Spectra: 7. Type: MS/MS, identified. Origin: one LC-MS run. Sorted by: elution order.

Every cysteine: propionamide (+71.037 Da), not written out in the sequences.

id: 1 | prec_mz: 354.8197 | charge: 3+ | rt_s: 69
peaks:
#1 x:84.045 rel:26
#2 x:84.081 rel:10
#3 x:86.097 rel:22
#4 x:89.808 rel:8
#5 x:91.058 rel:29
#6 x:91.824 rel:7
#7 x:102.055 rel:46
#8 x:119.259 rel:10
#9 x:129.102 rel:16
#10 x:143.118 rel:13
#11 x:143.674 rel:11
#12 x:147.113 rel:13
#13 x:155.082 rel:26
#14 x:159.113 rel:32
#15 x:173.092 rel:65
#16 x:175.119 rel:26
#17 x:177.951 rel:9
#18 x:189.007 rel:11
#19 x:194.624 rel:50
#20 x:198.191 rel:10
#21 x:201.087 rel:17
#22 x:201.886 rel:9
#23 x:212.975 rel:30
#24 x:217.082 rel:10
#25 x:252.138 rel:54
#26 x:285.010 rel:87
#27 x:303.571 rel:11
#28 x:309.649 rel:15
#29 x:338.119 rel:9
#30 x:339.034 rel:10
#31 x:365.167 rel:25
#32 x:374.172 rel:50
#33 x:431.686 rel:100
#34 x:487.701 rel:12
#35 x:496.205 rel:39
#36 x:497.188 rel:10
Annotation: 175.119 [y1] | 194.624 [y3^2] | 252.138 [y4^2] | 309.649 [y5^2] | 374.172 [y6^2] | 431.686 [y7^2] | 496.205 [y8^2] | 201.087 [b2] | 365.167 [y6-18^2] | 173.092 [a2] | 84.045 [imm(E-18)] | 102.055 [imm(E)]
Candidate: AEDEDDGRR
Chance of being right: 0.99
PTMs: none
Calculated monoisotopic mass: 1061.4374 Da
Neutral mass: 1061.437 Da

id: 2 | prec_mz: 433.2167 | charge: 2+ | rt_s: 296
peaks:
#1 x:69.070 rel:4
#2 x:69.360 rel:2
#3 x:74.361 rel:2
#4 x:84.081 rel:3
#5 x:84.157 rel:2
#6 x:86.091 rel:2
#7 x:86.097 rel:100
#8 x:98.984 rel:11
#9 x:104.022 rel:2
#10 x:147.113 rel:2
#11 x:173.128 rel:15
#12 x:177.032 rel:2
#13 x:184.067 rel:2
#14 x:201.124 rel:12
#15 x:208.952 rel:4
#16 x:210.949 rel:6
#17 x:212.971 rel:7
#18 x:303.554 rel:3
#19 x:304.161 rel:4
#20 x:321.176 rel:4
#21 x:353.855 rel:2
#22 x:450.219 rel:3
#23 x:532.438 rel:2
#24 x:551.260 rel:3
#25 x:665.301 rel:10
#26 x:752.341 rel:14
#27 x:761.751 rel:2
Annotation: 147.113 [y1] | 321.176 [y3] | 450.219 [y4] | 551.260 [y5] | 665.301 [y6] | 752.341 [y7] | 201.124 [b2] | 173.128 [a2] | 84.081 [imm(K-17)] | 86.097 [imm(L/I)]
Candidate: ISNTESSK
Chance of being right: 0.99
PTMs: none
Calculated monoisotopic mass: 864.4189 Da
Neutral mass: 864.419 Da

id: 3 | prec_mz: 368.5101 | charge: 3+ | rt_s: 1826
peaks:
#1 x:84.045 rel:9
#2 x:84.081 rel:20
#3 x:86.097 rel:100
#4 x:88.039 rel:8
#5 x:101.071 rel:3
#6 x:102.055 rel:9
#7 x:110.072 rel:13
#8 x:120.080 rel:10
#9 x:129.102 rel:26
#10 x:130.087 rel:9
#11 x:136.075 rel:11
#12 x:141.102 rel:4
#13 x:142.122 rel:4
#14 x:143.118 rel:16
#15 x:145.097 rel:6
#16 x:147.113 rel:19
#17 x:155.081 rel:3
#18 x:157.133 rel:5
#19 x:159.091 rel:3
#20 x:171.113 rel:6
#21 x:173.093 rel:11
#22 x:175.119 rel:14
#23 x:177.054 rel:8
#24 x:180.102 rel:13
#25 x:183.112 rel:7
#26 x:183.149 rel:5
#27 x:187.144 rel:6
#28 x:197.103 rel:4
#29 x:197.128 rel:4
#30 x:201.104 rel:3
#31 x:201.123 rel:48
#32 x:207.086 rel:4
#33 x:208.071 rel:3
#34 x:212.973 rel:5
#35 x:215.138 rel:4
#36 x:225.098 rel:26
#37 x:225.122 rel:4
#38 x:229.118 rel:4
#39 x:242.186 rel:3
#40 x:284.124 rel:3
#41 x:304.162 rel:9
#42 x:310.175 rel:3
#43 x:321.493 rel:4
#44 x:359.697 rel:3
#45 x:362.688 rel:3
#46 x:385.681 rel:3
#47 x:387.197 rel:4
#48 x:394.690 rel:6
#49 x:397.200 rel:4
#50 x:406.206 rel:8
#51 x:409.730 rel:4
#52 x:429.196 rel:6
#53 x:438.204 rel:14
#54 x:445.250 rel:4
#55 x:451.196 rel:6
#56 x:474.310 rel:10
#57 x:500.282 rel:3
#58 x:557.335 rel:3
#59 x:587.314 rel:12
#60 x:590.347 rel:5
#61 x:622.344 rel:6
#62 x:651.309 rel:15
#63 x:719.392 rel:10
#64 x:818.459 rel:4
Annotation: 175.119 [y1] | 304.162 [y2] | 451.196 [y3] | 651.309 [y5] | 394.690 [y6^2] | 438.204 [y7^2] | 229.118 [b2] | 387.197 [y3-64] | 500.282 [y4-64] | 587.314 [y5-64] | 362.688 [y6-64^2] | 385.681 [y6-18^2] | 406.206 [y7-64^2] | 429.196 [y7-18^2] | 88.039 [a1] | 201.123 [a2] | 197.103 [int SH-28] | 207.086 [int SH-18] | 225.098 [int SH] | 84.045 [imm(E-18)] | 86.097 [imm(L/I)] | 102.055 [imm(E)] | 110.072 [imm(H)]
Candidate: DLSHSIM(ox)ER
Chance of being right: 0.99
PTMs: oxidation on M7
Calculated monoisotopic mass: 1102.5077 Da
Neutral mass: 1102.508 Da

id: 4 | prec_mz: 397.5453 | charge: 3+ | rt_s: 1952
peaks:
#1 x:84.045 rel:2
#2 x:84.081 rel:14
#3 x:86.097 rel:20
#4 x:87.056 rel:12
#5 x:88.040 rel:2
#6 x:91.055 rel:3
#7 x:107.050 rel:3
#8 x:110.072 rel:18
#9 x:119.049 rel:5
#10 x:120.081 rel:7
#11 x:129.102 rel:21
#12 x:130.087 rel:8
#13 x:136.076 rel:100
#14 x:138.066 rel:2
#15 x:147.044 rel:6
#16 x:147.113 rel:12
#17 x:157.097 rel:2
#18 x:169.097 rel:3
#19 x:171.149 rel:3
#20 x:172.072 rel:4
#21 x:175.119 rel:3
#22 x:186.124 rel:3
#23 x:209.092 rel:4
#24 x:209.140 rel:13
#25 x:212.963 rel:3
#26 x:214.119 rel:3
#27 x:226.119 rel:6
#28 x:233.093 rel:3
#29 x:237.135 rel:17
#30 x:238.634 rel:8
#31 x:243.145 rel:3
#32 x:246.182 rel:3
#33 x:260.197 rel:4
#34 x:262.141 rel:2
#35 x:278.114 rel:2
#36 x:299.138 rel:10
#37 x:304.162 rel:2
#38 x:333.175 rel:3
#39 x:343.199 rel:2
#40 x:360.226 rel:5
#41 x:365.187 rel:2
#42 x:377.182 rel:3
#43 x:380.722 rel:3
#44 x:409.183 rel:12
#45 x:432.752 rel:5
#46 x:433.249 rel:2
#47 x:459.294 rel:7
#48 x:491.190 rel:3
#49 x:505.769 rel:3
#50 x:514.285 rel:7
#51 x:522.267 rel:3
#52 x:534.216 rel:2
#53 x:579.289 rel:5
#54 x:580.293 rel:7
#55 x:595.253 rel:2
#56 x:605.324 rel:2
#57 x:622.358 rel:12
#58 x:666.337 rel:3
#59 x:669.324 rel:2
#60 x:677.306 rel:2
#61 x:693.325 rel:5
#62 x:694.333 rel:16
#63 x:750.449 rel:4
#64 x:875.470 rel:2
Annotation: 147.113 [y1] | 246.182 [y2] | 360.226 [y3] | 459.294 [y4] | 622.358 [y5] | 750.449 [y6] | 432.752 [y7^2] | 514.285 [y8^2] | 129.102 [y1-18] | 130.087 [y1-17] | 343.199 [y3-17] | 505.769 [y8-17^2] | 299.138 [a2] | 377.182 [int YVN] | 84.081 [imm(K-17)] | 87.056 [imm(N)] | 136.076 [imm(Y)]
Candidate: YYNKYVNVK
Chance of being right: 0.99
PTMs: none
Calculated monoisotopic mass: 1189.6132 Da
Neutral mass: 1189.614 Da

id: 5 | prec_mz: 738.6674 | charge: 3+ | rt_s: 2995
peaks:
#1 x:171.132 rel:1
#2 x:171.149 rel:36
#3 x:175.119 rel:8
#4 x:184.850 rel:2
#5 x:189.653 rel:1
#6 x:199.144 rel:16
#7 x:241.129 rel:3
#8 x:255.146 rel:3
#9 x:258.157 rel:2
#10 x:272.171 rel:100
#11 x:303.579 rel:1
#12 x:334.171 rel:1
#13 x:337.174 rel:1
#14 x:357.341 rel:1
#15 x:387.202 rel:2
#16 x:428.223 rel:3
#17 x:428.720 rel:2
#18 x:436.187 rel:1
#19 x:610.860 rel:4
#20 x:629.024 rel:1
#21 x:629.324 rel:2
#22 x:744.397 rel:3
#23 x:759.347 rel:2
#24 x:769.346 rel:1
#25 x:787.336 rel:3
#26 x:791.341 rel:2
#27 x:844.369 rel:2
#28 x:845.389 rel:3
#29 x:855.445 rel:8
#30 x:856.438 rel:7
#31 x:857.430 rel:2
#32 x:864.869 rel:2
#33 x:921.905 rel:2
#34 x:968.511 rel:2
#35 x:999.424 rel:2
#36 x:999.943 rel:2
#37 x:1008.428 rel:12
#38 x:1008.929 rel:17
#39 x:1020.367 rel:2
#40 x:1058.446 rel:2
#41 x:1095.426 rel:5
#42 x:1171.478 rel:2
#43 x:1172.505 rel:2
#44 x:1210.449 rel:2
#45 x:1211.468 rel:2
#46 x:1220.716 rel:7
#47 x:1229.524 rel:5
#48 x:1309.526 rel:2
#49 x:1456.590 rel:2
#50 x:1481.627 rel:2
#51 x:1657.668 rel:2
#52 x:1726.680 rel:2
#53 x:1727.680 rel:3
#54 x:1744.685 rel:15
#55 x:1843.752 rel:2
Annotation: 175.119 [y1] | 272.171 [y2] | 387.202 [y3] | 629.324 [y5] | 1172.505 [y10] | 1229.524 [y11] | 1008.428 [y18^2] | 199.144 [b2] | 255.146 [y2-17] | 999.424 [y18-18^2] | 171.149 [a2] | 1008.929 [y18^2 isotope]
Candidate: VVSSNFVDHGPDDESLEDPR
Chance of being right: 0.90
PTMs: none
Calculated monoisotopic mass: 2212.9873 Da
Neutral mass: 2212.980 Da

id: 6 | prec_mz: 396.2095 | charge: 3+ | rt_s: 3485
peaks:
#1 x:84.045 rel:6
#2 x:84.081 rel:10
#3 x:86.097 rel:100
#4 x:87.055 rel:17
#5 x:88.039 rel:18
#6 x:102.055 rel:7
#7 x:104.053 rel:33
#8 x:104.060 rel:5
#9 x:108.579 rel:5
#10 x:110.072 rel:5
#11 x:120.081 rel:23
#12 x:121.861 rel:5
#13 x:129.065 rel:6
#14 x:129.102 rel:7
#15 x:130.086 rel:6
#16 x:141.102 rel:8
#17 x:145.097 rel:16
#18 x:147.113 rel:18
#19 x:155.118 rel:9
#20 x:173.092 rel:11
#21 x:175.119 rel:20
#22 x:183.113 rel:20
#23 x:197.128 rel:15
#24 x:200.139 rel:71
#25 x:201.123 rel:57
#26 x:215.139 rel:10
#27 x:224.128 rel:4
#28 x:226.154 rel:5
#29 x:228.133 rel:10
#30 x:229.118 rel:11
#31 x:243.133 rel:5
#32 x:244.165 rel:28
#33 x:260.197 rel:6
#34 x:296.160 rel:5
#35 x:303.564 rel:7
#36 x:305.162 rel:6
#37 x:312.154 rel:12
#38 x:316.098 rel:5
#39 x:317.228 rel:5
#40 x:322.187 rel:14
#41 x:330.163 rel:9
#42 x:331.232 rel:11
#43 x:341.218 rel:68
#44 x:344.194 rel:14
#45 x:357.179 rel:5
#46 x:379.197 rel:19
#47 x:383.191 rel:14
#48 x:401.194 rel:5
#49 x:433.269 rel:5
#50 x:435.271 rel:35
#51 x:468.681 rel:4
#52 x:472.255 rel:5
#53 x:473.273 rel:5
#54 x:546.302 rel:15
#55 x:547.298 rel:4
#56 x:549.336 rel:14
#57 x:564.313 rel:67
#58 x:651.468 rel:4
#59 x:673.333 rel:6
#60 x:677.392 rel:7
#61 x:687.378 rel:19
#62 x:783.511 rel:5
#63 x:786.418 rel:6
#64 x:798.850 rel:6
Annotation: 147.113 [y1] | 244.165 [y2] | 341.218 [y3] | 472.255 [y4] | 673.333 [y6] | 786.418 [y7] | 229.118 [b2] | 330.163 [b3] | 129.102 [y1-18] | 130.086 [y1-17] | 226.154 [y2-18] | 312.154 [b3-18] | 383.191 [b4-18] | 88.039 [a1] | 201.123 [a2] | 84.081 [imm(K-17)] | 86.097 [imm(L/I)] | 87.055 [imm(N)] | 104.053 [imm(M)]
Candidate: DLTALSNMPPK
Chance of being right: 0.99
PTMs: none
Calculated monoisotopic mass: 1185.6064 Da
Neutral mass: 1185.607 Da

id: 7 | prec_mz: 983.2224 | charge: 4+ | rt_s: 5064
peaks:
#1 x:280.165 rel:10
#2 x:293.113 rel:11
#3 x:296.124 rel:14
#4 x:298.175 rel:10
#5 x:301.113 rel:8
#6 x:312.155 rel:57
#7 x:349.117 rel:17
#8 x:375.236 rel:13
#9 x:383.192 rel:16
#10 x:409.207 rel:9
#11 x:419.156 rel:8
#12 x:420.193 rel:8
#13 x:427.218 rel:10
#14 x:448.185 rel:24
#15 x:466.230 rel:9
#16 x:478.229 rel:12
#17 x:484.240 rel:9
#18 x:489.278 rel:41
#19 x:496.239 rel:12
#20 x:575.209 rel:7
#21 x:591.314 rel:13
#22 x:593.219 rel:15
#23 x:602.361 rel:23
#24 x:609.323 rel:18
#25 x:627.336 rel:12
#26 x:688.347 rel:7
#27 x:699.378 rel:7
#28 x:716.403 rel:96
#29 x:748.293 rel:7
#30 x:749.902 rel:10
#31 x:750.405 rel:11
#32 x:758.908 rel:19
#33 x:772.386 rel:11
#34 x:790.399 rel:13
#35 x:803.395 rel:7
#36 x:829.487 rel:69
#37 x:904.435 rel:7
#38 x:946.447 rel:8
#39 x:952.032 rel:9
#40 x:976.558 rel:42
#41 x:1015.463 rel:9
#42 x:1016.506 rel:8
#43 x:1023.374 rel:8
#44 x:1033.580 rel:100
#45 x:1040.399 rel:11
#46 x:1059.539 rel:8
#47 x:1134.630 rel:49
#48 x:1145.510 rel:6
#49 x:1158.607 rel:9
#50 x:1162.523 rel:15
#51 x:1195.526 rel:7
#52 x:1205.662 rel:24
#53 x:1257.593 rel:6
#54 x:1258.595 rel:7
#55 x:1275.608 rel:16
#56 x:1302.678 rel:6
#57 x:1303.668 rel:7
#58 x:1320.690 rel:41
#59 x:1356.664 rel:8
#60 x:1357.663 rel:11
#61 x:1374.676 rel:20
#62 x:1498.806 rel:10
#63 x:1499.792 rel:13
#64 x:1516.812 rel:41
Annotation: 375.236 [y3] | 489.278 [y4] | 602.361 [y5] | 716.403 [y6] | 829.487 [y7] | 976.558 [y8] | 1033.580 [y9] | 1134.630 [y10] | 1205.662 [y11] | 1320.690 [y12] | 1516.812 [y14] | 758.908 [y14^2] | 427.218 [b4] | 627.336 [b6] | 790.399 [b7] | 904.435 [b8] | 1162.523 [b10] | 1275.608 [b11] | 1374.676 [b12] | 699.378 [y6-17] | 1302.678 [y12-18] | 1303.668 [y12-17] | 1498.806 [y14-18] | 1499.792 [y14-17] | 749.902 [y14-18^2] | 296.124 [b3-18] | 409.207 [b4-18] | 496.239 [b5-18] | 609.323 [b6-18] | 772.386 [b7-18] | 1015.463 [b9-18] | 1257.593 [b11-18] | 1356.664 [b12-18] | 280.165 [int SPL-18] | 293.113 [int YE] | 298.175 [int SPL] | 301.113 [int QGD] | 312.155 [int PVD] | 349.117 [int SM(ox)N] | 383.192 [int PVDA] | 448.185 [int VSM(ox)N] | 478.229 [int SLYN] | 484.240 [int PVDAT] | 750.405 [y14-18^2 isotope] | 1258.595 [b11-18 isotope] | 1357.663 [b12-18 isotope]
Candidate: ESPLSLYNEELVSM(ox)NVQGDYEPVDATGFININSLR
Chance of being right: 0.99
PTMs: oxidation on M14
Calculated monoisotopic mass: 3928.8677 Da
Neutral mass: 3928.860 Da

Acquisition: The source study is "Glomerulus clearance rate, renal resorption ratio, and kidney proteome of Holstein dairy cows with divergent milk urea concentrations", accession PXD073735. The sample under study is from Bos taurus. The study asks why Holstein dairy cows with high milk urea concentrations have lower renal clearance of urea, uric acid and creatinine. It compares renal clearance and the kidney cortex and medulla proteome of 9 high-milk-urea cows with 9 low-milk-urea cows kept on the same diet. Conditions of this sample: strain: German Holstein; material: kidney cortex and medulla; medium: total mixed ration, 15% crude protein. Protein cleavage by trypsin. Mass spectrometer: Q Exactive HF.